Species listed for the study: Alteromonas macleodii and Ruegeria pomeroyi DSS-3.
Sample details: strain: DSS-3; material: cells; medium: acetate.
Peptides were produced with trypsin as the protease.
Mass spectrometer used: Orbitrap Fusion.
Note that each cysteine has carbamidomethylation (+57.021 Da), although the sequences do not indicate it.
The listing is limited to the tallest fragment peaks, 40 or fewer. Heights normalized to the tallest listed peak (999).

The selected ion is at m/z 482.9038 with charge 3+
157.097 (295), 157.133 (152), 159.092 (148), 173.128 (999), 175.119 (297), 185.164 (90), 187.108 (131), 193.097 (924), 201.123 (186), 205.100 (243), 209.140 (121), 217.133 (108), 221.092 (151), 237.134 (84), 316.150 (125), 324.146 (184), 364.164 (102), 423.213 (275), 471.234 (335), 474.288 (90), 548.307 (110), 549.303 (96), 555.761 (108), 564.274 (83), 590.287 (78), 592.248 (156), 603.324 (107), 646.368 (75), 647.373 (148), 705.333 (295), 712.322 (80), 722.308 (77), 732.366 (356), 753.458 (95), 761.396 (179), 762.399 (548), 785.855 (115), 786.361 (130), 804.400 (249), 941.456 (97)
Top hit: GYVWHVLNNCGK
Match confidence: 0.99
Monoisotopic mass: 1445.6874 Da; Precursor mass error: +1.5 ppm; Explained intensity: 37%; Bond coverage: 7 of 11; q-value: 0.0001; Protein: Signal transduction (SPO1356a, V5UZD3); Protein positions: 145-156; Precursor neutral mass: 1445.690 Da; Stretches of unproven order: G1-Y2, C10-K12
Assignments:
157.097 295 unknown
157.133 152 unknown
159.092 148 imm(W)
173.128 999 unknown
175.119 297 unknown
185.164 90 unknown
187.108 131 y_2-NH3
193.097 924 a_2
201.123 186 unknown
205.100 243 unknown
209.140 121 unknown
217.133 108 unknown
221.092 151 b_2
237.134 84 unknown
316.150 125 unknown
324.146 184 unknown
364.164 102 y_3
423.213 275 internal VWH
471.234 335 y_8^2+
474.288 90 unknown
548.307 110 unknown
549.303 96 unknown
555.761 108 y_9-NH3^2+
564.274 83 y_9^2+
590.287 78 unknown
592.248 156 y_5
603.324 107 unknown
646.368 75 unknown
647.373 148 unknown
705.333 295 y_6
712.322 80 unknown
722.308 77 unknown
732.366 356 unknown
753.458 95 unknown
761.396 179 unknown
762.399 548 unknown
785.855 115 unknown
786.361 130 unknown
804.400 249 y_7
941.456 97 y_8